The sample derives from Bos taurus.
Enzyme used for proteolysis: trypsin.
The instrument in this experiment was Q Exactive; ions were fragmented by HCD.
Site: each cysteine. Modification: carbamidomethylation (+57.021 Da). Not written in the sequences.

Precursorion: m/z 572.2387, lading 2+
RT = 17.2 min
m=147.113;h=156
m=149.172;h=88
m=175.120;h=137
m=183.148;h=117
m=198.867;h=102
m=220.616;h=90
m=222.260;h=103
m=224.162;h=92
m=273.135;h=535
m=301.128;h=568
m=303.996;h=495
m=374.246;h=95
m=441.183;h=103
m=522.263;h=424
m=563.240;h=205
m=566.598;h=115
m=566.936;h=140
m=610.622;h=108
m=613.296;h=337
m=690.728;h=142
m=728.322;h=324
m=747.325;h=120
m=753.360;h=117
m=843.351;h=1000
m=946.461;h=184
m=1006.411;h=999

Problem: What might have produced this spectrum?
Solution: HYDDYSSTR
Confidence in the match: high, 99%

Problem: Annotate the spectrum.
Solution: 175.12 is y1 | 273.14 is a2 | 301.13 is b2 | 563.24 is p-H2O++ | 613.30 is y5 | 728.32 is y6 | 843.35 is y7 | 1006.41 is y8

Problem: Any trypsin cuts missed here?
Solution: Zero.

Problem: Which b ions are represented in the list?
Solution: b2.